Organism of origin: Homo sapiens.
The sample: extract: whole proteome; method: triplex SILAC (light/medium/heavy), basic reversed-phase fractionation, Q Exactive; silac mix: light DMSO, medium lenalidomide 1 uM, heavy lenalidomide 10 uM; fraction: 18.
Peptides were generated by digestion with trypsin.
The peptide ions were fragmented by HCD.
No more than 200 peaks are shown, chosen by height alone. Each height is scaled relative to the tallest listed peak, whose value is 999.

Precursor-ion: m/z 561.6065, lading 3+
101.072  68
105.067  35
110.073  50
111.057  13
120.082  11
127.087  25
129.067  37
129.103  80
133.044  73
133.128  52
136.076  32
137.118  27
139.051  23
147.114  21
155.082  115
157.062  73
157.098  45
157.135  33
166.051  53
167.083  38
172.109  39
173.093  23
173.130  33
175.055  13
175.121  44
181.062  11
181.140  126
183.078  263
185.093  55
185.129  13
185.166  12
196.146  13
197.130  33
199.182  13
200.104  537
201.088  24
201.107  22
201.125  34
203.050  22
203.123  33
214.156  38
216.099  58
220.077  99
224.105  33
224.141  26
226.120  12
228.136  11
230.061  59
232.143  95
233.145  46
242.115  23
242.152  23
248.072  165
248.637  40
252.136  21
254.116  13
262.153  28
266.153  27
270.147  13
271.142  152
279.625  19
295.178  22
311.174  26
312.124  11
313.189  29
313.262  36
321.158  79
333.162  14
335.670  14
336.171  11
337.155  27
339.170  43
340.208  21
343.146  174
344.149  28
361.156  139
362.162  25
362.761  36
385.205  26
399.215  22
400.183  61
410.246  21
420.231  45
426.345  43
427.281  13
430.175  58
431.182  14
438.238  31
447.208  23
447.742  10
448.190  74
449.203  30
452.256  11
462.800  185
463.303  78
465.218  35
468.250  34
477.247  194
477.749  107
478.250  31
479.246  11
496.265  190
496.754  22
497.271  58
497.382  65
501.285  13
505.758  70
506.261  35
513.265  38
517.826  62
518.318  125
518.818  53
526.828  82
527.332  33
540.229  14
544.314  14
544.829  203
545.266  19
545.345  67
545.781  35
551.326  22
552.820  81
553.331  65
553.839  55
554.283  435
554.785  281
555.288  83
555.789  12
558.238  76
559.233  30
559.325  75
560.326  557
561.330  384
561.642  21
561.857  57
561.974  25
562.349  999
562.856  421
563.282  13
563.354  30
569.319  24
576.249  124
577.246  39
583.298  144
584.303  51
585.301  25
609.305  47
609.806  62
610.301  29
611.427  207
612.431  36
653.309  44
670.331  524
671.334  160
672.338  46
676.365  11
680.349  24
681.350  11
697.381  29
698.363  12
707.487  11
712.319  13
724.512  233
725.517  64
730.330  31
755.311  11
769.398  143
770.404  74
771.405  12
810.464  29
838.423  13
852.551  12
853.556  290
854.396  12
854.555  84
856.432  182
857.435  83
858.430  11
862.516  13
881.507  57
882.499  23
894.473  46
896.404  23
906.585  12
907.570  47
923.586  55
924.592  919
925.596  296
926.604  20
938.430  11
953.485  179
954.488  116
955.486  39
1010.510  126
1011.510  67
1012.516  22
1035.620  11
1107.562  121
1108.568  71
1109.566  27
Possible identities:
1. C(+57.02)SLSQPGPSVSSPHSR (confidence 99%)
Modified residues: carbamidomethylation on C1
Molecular formula: C68H111N23O25S
Theoretical neutral mass: 1681.7842 Da
Matched intensity: 36%
Source protein: Nesprin-1 (SYNE1, Q8NF91)
Position in protein: 8703-8718
Taxon: Homo sapiens
Neutral mass: 1681.798 Da
Peaks accounted for: 101.072 imm Q, 110.073 imm H, 133.044 a1, 175.121 y1, 220.077 a2, 224.105 internal-GPS-18, 230.061 b2-18, 242.115 internal-GPS, 248.072 b2, 248.637 y4^2, 252.136 internal-PGP, 262.153 y2, 333.162 a3, 335.670 y6^2, 336.171 y6^2+i, 339.170 internal-PGPS, 343.146 b3-18, 344.149 b3-18+i, 361.156 b3, 362.162 b3+i, 385.205 y7^2, 399.215 y3, 430.175 b4-18, 431.182 b4-18+i, 438.238 internal-PGPSV, 448.190 b4, 477.247 y9^2, 477.749 y9^2+i, 478.250 y9^2+2i, 496.265 y4, 496.754 y10-18^2, 497.271 y4+i, 505.758 y10^2, 506.261 y10^2+i, 554.283 y11^2, 554.785 y11^2+i, 555.288 y11^2+2i, 555.789 y11^2+3i, 558.238 b5-18, 576.249 b5, 583.298 y5, 584.303 y5+i, 609.305 y12-18^2, 609.806 y12-17^2, 653.309 y6-17, 670.331 y6, 671.334 y6+i, 672.338 y6+2i, 712.319 b7-18, 730.330 b7, 769.398 y7, 770.404 y7+i, 771.405 y7+2i, 838.423 y8-18, 856.432 y8, 857.435 y8+i, 858.430 y8+2i, 896.404 b9-18, 953.485 y9, 954.488 y9+i, 955.486 y9+2i, 1010.510 y10, 1011.510 y10+i, 1012.516 y10+2i, 1107.562 y11, 1108.568 y11+i, 1109.566 y11+2i